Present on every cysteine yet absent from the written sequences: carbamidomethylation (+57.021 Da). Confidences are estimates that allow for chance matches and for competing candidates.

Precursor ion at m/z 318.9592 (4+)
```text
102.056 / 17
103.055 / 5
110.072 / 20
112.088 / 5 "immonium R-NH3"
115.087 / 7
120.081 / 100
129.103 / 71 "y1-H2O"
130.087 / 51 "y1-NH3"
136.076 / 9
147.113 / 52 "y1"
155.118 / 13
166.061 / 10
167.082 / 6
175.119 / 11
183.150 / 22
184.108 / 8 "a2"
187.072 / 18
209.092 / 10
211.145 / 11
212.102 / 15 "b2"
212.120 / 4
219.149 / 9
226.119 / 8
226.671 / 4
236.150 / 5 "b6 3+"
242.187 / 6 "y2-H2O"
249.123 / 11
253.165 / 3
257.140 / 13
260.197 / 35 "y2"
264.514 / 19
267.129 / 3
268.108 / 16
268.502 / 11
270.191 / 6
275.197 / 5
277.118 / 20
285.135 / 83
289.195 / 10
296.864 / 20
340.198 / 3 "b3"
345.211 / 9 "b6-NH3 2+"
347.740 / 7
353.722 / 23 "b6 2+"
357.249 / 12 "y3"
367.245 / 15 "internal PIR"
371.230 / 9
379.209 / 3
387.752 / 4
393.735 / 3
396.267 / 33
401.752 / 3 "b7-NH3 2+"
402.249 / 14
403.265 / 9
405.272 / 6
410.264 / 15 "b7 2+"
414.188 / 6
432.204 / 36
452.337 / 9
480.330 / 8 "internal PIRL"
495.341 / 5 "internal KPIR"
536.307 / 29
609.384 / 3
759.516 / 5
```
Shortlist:
* PNKPIRLPPLK | firm

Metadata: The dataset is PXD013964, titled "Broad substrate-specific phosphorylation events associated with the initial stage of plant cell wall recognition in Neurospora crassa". Taxonomy: Neurospora crassa. The sample: strain: FGSC 2489; genotype: wild type; medium: Vogel's salts, pre-grown on 2% sucrose; treatment: D-galacturonic acid + L-rhamnose; dose: 1 mM each; time: 2 minute. Peptides were generated by digestion with trypsin. The instrument was Q Exactive.